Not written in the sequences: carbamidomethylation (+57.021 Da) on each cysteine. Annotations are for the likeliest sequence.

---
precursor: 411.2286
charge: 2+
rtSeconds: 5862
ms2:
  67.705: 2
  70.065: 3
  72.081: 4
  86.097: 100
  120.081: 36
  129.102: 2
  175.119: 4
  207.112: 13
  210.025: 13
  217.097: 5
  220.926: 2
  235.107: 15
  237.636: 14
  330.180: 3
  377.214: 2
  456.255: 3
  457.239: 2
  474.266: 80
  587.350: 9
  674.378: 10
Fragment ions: 175.119 (y1 +R), 377.214 (y3 +TT), 474.266 (y4 +P), 237.636 (y4++), 587.350 (y5 +I), 674.378 (y6 +S), 235.107 (b2 +FS), 456.255 (y4-H2O), 457.239 (y4-NH3), 217.097 (b2-H2O), 330.180 (b3-H2O), 207.112 (a2), 70.065 (imm. P), 86.097 (imm. L/I), 120.081 (imm. F)
Leading candidate: FSIPTTR (0.99)
Modified residues: none; Monoisotopic mass: 820.4443 Da; Mass error: -2.0 ppm; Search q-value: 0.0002; Protein match: Phosphoenolpyruvate carboxykinase (ATP) (pckA, A5VX32); Position in protein: 426-432; Species: Pseudomonas putida; Residues whose order the peaks leave open: none

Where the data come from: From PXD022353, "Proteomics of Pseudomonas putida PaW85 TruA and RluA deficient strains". This one is from Pseudomonas putida KT2440. Recorded for this sample: strain: PaW85 (KT2440 isogenic); material: whole cells; genotype: rluA deletion; medium: M9 glucose + casamino acids; time: mid-log phase. Proteolysis: trypsin. Which instrument? LTQ Orbitrap XL.